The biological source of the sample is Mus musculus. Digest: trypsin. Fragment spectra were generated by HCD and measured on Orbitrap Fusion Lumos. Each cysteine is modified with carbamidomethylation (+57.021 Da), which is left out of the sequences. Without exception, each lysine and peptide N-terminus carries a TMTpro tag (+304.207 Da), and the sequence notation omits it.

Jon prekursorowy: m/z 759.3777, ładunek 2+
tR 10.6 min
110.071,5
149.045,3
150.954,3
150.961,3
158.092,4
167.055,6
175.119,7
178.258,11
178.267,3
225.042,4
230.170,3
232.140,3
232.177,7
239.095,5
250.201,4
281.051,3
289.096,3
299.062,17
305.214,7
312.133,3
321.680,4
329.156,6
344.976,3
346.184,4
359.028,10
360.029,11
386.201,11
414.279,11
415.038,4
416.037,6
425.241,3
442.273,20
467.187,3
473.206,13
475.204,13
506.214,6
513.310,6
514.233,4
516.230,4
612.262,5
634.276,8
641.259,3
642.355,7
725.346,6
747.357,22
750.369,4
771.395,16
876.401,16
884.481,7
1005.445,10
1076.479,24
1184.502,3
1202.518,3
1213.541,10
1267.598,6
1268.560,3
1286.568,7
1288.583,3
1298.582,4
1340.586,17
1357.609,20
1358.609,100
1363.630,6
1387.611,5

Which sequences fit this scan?
HAEEIQCNGR, probability 99%

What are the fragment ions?
175.119 is y1, 232.140 is y2, 346.184 is y3, 506.214 is y4, 634.276 is y5, 747.357 is y6, 876.401 is y7, 1005.445 is y8, 1076.479 is y9, 442.273 is b1, 513.310 is b2, 642.355 is b3, 771.395 is b4, 884.481 is b5, 158.092 is y1-NH3, 329.156 is y3-NH3, 414.279 is a1, 750.369 is precursor-H2O^2+, 110.071 is imm. H, 305.214 is whole tag

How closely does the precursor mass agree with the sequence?
The calculated m/z is 759.3761, so the error is +2.1 ppm.

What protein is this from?
Cysteine and glycine-rich protein 3 (Csrp3, P50462), residues 19 to 28.

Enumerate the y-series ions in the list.
y1, y2, y3, y4, y5, y6, y7, y8 and y9.